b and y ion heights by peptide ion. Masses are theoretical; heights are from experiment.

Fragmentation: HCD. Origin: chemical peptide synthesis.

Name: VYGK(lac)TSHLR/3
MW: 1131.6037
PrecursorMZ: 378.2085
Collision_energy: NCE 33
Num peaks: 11
175.119 53 y1
213.135 4 y3 2+
256.651 5 y4 2+
288.203 22 y2
407.233 9 y6 2+
425.262 16 y3
435.743 11 y7 2+
512.294 49 y4
613.342 100 y5
813.458 9 y6
870.479 39 y7

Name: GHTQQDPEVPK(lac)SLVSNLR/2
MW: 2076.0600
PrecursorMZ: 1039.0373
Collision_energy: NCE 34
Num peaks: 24
175.119 10 y1
195.088 49 b2
288.203 2 y2
296.135 27 b3
402.246 3 y3
424.194 8 b4
489.278 8 y4
543.319 2 y9 2+
552.253 9 b5
588.346 6 y5
667.279 28 b6
701.430 4 y6
788.462 7 y7
893.375 5 b8
988.579 2 y8
992.443 10 b9
1085.631 71 y9
1184.700 15 y10
1313.742 3 y11
1410.795 100 y12
1525.822 13 y13
1653.881 6 y14
1781.939 3 y15
1882.987 4 y16

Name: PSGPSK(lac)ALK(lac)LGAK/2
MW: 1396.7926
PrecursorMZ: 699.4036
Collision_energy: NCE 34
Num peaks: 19
147.113 27 y1
185.092 32 b2
218.150 19 y2
242.114 32 b3
275.171 60 y3
388.255 60 y4
578.850 62 y10 2+
588.372 46 y5
607.361 37 y11 2+
697.352 16 b7
701.456 58 y6
772.493 100 y7
810.436 19 b8
972.609 37 y8
1010.552 8 b9
1059.641 46 y9
1156.694 42 y10
1213.715 51 y11
1300.747 60 y12

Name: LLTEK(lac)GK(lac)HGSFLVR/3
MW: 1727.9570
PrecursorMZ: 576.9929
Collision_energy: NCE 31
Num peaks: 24
175.119 26 y1
227.175 31 b2
274.187 9 y2
328.223 5 b3
387.271 5 y3
408.230 13 y7 2+
508.288 4 y8 2+
534.340 5 y4
536.799 19 y9 2+
621.372 5 y5
636.857 54 y10 2+
657.382 1 b5
671.854 1 b11 2+
678.393 31 y6
701.378 17 y11 2+
728.396 2 b12 2+
751.902 100 y12 2+
808.444 19 y13 2+
815.452 36 y7
1015.568 4 y8
1072.590 15 y9
1272.706 5 y10
1342.700 1 b11
1502.796 1 y12

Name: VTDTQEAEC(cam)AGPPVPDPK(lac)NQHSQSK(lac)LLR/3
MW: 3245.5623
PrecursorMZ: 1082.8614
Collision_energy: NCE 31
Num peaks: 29
175.119 40 y1
201.123 7 b2
288.203 9 y2
316.150 8 b3
401.287 7 y3
417.198 9 b4
545.257 8 b5
601.403 1 y4
641.847 4 y10 2+
674.299 18 b6
688.435 3 y5
745.336 15 b7
790.431 71 y12 2+
816.494 2 y6
874.379 17 b8
896.471 95 y14 2+
903.526 11 y7
994.532 7 y16 2+
1040.585 4 y8
1043.058 100 y17 2+
1071.569 43 y18 2+
1107.087 25 y19 2+
1162.468 5 b11
1168.643 1 y9
1282.686 2 y10
1287.142 3 y22 2+
1552.695 1 b15
1579.855 17 y12
1791.935 5 y14